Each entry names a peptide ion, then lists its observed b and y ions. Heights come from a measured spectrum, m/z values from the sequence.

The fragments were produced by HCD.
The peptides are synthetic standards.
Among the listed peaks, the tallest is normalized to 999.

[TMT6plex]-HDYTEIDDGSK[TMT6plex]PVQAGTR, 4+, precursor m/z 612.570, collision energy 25
323.163 -- 80 "b3++"
373.687 -- 120 "b4++"
438.208 -- 480 "b5++"
482.256 -- 80 "b2"
494.750 -- 80 "b6++"
524.956 -- 40 "y13+++"
532.284 -- 80 "y5"
543.335 -- 40 "y8++"
552.264 -- 160 "b7++"
586.851 -- 80 "y9++"
606.309 -- 40 "b12+++"
609.777 -- 80 "b8++"
615.362 -- 240 "y10++"
645.319 -- 80 "b3"
672.875 -- 320 "y11++"
728.405 -- 280 "y7"
730.389 -- 999 "y12++"
746.367 -- 80 "b4"
786.931 -- 360 "y13++"
851.452 -- 200 "y14++"
860.433 -- 80 "b11++"
875.410 -- 320 "b5"
901.976 -- 80 "y15++"

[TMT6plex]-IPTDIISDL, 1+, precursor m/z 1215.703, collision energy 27
343.254 -- 999 "b1"
440.307 -- 20 "b2"
541.355 -- 80 "b3"
656.382 -- 819 "b4"
769.466 -- 500 "b5"
873.456 -- 829 "y8"
882.550 -- 639 "b6"
969.582 -- 180 "b7"
1084.609 -- 639 "b8"

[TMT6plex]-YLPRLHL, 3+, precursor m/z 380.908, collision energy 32
132.102 -- 180 "y1"
269.161 -- 70 "y2"
318.203 -- 10 "y5++"
380.239 -- 999 "b4++"
382.245 -- 20 "y3"
393.234 -- 420 "b1"
436.781 -- 160 "b5++"
505.311 -- 420 "b6++"
506.318 -- 270 "b2"
538.346 -- 20 "y4"
635.399 -- 140 "y5"
748.483 -- 30 "y6"
872.556 -- 40 "b5"

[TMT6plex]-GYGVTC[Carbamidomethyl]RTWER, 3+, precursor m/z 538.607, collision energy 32
175.119 -- 879 "y1"
287.192 -- 30 "b1"
296.148 -- 20 "y4++"
304.162 -- 60 "y2"
374.198 -- 30 "y5++"
450.255 -- 50 "b2"
454.214 -- 40 "y6++"
490.241 -- 120 "y3"
504.738 -- 20 "y7++"
507.276 -- 480 "b3"
512.266 -- 180 "b7++"
554.272 -- 30 "y8++"
562.790 -- 90 "b8++"
582.783 -- 50 "y9++"
591.289 -- 260 "y4"
606.345 -- 400 "b4"
655.829 -- 210 "b9++"
664.314 -- 50 "y10++"
707.393 -- 160 "b5"
720.351 -- 999 "b10++"

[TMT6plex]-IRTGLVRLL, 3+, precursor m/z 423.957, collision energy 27
132.102 -- 20 "y1"
245.186 -- 10 "y2"
250.181 -- 40 "b2++"
250.681 -- 10 "y4++"
300.705 -- 10 "b3++"
343.254 -- 20 "b1"
385.758 -- 30 "b5++"
386.258 -- 999 "y7++"
401.287 -- 30 "y3"
435.292 -- 30 "b6++"
500.355 -- 90 "y4"
613.440 -- 20 "y5"
670.461 -- 40 "y6"
771.509 -- 20 "y7"

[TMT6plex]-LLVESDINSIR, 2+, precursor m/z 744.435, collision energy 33
175.119 -- 460 "y1"
288.203 -- 70 "y2"
343.254 -- 799 "b1"
375.235 -- 60 "y3"
456.338 -- 539 "b2"
489.278 -- 50 "y4"
555.407 -- 330 "b3"
602.362 -- 999 "y5"
684.449 -- 260 "b4"
717.389 -- 60 "y6"
771.481 -- 60 "b5"
804.421 -- 220 "y7"
886.508 -- 729 "b6"
933.464 -- 210 "y8"
999.592 -- 90 "b7"
1032.532 -- 250 "y9"
1113.635 -- 50 "b8"
1145.616 -- 320 "y10"
1200.667 -- 60 "b9"
1313.751 -- 40 "b10"